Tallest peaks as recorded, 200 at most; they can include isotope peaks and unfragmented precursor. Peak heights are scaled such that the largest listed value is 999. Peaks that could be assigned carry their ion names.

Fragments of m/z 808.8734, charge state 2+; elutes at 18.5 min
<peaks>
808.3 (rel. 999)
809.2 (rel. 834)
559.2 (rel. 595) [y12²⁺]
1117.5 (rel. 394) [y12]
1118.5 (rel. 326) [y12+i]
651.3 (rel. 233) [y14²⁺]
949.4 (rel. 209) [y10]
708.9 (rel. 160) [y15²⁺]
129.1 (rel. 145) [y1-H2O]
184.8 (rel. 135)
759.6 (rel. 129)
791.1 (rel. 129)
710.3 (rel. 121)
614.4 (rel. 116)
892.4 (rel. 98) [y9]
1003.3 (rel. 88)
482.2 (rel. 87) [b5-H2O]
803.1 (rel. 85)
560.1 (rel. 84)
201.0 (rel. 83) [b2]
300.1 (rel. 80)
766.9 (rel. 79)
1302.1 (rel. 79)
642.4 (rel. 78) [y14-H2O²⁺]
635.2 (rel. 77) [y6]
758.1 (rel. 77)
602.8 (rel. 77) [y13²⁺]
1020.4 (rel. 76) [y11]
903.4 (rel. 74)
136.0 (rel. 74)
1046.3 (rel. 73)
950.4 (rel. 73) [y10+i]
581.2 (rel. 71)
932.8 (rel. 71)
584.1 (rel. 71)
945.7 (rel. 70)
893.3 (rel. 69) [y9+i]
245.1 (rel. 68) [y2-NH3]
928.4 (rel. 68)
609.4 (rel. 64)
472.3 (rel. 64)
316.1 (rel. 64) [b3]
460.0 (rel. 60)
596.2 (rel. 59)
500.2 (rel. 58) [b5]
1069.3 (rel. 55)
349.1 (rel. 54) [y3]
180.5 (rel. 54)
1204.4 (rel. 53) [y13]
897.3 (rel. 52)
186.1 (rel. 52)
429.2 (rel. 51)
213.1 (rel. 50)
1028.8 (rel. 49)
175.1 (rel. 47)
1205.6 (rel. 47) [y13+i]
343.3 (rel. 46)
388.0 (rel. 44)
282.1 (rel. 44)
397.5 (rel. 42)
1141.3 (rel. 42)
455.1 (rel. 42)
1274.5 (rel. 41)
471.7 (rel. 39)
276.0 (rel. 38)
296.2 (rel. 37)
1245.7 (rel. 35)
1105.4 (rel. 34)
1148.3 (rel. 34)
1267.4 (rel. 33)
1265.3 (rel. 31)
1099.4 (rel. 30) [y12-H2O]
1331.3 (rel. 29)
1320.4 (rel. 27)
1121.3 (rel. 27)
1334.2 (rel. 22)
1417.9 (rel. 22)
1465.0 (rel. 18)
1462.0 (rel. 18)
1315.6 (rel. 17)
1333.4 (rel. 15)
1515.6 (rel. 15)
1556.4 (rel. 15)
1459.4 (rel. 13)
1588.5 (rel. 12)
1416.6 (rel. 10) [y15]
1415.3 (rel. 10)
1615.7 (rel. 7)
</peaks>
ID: AEDPSPAGSAVNTASDK 0.99
Formula: C65H105N19O29
Calculated mass: 1615.7326 Da
Precursor mass error: -0.2 ppm
Intensity explained: 38%
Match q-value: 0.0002
Precursor neutral mass: 1615.732 Da
Order taken from the database: A1-E2, S9-V11, N12-A14, S15-K17

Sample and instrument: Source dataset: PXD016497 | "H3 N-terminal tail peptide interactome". Species of origin: Xenopus laevis. Experimental condition: material: egg extract; extract: biotinylated H3.3 N-terminal tail peptide pull-down, streptavidin beads. The digesting enzyme was trypsin. Instrument: Orbitrap Fusion (fragmentation by HCD). Fragment m/z values are accurate only to about 0.5.